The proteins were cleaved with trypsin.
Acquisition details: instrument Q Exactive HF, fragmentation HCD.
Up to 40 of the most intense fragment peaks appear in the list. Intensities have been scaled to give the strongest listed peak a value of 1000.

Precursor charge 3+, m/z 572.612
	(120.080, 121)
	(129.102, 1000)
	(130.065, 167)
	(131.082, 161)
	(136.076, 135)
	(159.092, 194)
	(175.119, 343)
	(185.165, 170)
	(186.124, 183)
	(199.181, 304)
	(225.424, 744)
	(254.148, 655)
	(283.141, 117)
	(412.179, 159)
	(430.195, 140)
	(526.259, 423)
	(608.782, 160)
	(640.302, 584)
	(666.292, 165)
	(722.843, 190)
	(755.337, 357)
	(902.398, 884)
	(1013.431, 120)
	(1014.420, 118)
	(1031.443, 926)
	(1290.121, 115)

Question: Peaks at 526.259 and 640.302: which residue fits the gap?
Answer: The match is asparagine (N): gap 114.043, residue mass 114.043.

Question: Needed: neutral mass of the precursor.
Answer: 1714.814 Da, from (m/z − 1.00728) × 3.

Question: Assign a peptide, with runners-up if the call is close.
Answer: GTLIDGKEFDNSYTR, firm

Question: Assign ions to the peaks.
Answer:
- 120.080: Imm-F
- 131.082: a2+
- 136.076: Imm-Y
- 175.119: y1+
- 186.124: internal-GK
- 254.148: b3-H2O+
- 430.195: internal-DGKE
- 526.259: y4+
- 608.782: y10++
- 640.302: y5+
- 666.292: y11++
- 722.843: y12++
- 755.337: y6+
- 902.398: y7+
- 1013.431: y8-H2O+
- 1014.420: y8-NH3+
- 1031.443: y8+

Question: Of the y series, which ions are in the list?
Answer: y1, y4, y5, y6, y7, y8, y10, y11 and y12.